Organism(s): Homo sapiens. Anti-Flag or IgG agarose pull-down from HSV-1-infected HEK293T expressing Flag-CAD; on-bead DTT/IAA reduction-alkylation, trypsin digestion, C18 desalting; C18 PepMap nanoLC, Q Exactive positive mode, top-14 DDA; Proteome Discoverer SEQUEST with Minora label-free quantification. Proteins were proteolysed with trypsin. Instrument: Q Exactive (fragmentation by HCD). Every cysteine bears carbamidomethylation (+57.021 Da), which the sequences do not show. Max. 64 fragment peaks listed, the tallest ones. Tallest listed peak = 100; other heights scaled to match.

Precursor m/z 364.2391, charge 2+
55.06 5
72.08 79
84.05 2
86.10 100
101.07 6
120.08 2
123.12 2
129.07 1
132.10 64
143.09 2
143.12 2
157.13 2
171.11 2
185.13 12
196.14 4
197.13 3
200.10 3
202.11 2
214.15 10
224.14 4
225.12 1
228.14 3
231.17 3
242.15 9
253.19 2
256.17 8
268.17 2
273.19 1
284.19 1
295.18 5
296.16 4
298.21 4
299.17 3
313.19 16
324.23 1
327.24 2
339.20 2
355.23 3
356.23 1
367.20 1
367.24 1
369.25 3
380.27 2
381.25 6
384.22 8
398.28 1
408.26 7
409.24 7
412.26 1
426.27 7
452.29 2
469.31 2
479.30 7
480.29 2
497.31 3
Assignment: QIALAVL (0.95)
Mods: none
Precursor mass error: -0.5 ppm
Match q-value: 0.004
Residues the ladder does not order: Q1-I2
Interpreted peaks:
72.08,imm V
84.05,imm Q-NH3
86.10,imm L/I
101.07,a1
132.10,y1
143.12,internal-AV-CO
157.13,internal-IA-CO
171.11,internal-AV
185.13,internal-IA
214.15,a2
224.14,b2-H2O
225.12,b2-NH3
231.17,y2
242.15,b2
256.17,internal-ALA
284.19,y3-H2O
295.18,b3-H2O
296.16,b3-NH3
298.21,internal-IAL
313.19,b3
355.23,precursor-H2O++
369.25,internal-IALA
398.28,a4
408.26,b4-H2O
409.24,b4-NH3
426.27,b4
469.31,a5
479.30,b5-H2O
497.31,b5